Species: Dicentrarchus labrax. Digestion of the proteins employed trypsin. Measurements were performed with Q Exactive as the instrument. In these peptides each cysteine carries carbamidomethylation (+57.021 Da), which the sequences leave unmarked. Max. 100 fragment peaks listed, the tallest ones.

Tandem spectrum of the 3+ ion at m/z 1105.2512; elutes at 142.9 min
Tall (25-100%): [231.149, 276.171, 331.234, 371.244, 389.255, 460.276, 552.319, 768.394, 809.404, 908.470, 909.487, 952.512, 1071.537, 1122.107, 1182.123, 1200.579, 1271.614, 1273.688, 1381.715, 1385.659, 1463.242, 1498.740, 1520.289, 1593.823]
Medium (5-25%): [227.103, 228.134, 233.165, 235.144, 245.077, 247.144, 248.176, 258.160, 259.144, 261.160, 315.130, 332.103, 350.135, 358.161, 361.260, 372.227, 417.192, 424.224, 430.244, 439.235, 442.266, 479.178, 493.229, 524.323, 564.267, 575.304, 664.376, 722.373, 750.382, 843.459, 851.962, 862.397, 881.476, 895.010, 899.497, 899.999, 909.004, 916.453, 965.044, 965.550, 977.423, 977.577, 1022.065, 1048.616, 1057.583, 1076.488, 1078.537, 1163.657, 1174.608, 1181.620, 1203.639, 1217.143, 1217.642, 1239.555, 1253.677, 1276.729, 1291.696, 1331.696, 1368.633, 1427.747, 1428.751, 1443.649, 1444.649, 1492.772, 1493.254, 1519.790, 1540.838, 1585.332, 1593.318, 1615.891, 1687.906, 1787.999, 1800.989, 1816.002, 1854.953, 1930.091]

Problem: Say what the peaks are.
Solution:
mz,ion
331.234,y3 +LAK
460.276,y4 +E
575.304,y5 +D
722.373,y6 +F
809.404,y7 +S
908.470,y8 +V
1071.537,y9 +Y
1200.579,y10 +E
1271.614,y11 +A
1385.659,y12 +N
1498.740,y13 +I
1181.620,y21^2+
1217.143,y22^2+ +A
1273.688,y23^2+ +I
1381.715,y25^2+ +TD
1463.242,y26^2+ +Y
1519.790,y27^2+ +I
1593.318,y28^2+ +F
276.171,b2 +KF
389.255,b3 +I
552.319,b4 +Y
768.394,b6 +TD
881.476,b7 +I
952.512,b8 +A
1615.891,b14
851.962,b15^2+ +S
1816.002,b16 +I
965.044,b17^2+ +I
1022.065,b18^2+ +N
1057.583,b19^2+ +A
1122.107,b20^2+ +E
1203.639,b21^2+ +Y
1427.747,b25^2+
442.266,y4-H2O
1368.633,y12-NH3
1593.823,y14-H2O
258.160,b2-H2O
259.144,b2-NH3
371.244,b3-H2O
372.227,b3-NH3
750.382,b6-H2O
899.497,b16-H2O^2+
899.999,b16-NH3^2+
248.176,a2
361.260,a3
524.323,a4
1787.999,a16
227.103,int PE
228.134,int IN
233.165,int FI-CO
245.077,int DE
261.160,int FI
315.130,int NAE
350.135,int SFD
358.161,int DEL
424.224,int FIY
479.178,int SFDE
493.229,int IYTD
664.376,int PRPELA
965.550,b17^2+ 13C
1182.123,y21^2+ 13C
1217.642,y22^2+ 13C
1520.289,y27^2+ 13C

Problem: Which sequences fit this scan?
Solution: KFIYTDIAPRPELASIINAEYVSFDELAK
Reliability: secure, 99%